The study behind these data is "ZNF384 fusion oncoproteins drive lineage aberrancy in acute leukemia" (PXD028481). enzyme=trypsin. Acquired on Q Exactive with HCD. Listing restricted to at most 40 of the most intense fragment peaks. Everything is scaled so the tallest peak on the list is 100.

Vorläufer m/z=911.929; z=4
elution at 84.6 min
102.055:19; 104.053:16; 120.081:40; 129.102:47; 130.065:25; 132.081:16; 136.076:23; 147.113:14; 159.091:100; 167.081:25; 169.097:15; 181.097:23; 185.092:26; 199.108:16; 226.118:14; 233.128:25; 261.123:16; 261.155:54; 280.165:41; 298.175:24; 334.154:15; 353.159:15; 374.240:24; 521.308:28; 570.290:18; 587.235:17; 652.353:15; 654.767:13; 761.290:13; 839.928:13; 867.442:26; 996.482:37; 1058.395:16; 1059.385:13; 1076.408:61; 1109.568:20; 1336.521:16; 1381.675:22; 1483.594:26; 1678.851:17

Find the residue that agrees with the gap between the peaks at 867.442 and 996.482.
The residue mass of glutamate (E) is 129.043, which matches the gap of 129.040.

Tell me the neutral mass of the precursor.
Using (m/z − 1.00728) × 4, the mass is 3643.687 Da.

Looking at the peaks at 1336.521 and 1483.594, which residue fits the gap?
The match is phenylalanine (F): gap 147.073, residue mass 147.068.

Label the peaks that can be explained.
147.113 (y1 +K) | 261.155 (y2 +N) | 374.240 (y3 +I) | 521.308 (y4 +F) | 652.353 (y5 +M) | 867.442 (y7 +NT) | 996.482 (y8 +E) | 1109.568 (y9 +I) | 1381.675 (y12 +SGQ) | 1678.851 (y15 +PTV) | 839.928 (y15 2+) | 761.290 (b6) | 1076.408 (b9 +NSN) | 587.235 (b10 2+ +P) | 1336.521 (b11 +Y) | 1483.594 (b12 +F) | 129.102 (y1-H2O) | 1058.395 (b9-H2O) | 1059.385 (b9-NH3) | 167.081 (internal-PS-H2O) | 181.097 (internal-PT-H2O) | 185.092 (internal-PS) | 199.108 (internal-PT) | 233.128 (internal-PY-CO) | 261.123 (internal-PY) | 280.165 (internal-PSI-H2O) | 298.175 (internal-PSI) | 334.154 (internal-FW) | 570.290 (internal-PTVSGQ) | 102.055 (Imm-E) | 104.053 (Imm-M) | 120.081 (Imm-F) | 136.076 (Imm-Y) | 159.091 (Imm-W)

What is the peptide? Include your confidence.
MEESHFNSNPYFWPSIPTVSGQIENTMFINK [99%]